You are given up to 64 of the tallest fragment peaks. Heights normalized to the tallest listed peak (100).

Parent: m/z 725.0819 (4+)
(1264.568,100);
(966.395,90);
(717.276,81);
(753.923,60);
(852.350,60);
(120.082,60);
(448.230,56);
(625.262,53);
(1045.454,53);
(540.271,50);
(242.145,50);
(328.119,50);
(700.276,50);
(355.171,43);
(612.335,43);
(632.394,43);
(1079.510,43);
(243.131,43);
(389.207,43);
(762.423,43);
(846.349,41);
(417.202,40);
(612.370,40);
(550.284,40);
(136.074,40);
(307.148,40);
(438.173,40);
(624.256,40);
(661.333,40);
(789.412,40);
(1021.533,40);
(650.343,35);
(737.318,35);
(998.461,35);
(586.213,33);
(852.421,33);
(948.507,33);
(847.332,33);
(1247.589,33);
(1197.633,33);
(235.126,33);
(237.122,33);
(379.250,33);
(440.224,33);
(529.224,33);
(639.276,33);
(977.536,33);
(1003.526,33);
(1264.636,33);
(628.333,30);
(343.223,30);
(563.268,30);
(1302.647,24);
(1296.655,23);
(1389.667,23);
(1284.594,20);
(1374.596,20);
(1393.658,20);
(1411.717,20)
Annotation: y2 (307.15), y5 (624.26), y6 (737.32), y7 (852.35), y8 (966.40), y11 (1264.57), b7 (846.35), b3-H2O (328.12), b12-H2O (1374.60), F immonium (120.08)
Top hit: ESEEELEAQISFLQGQLNDLDAMC(cam)K
Chance of being right: 90%
Runners-up: nothing close
Mods: carbamidomethylation on C24
Share of listed intensity explained: 22%
Order not shown by the fragments: E1-E7, A8-Q14, G15-L17, D21-M23, C24-K25

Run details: The sample under study is from Homo sapiens. Proteolytic enzyme: trypsin. The data come from TripleTOF 5600.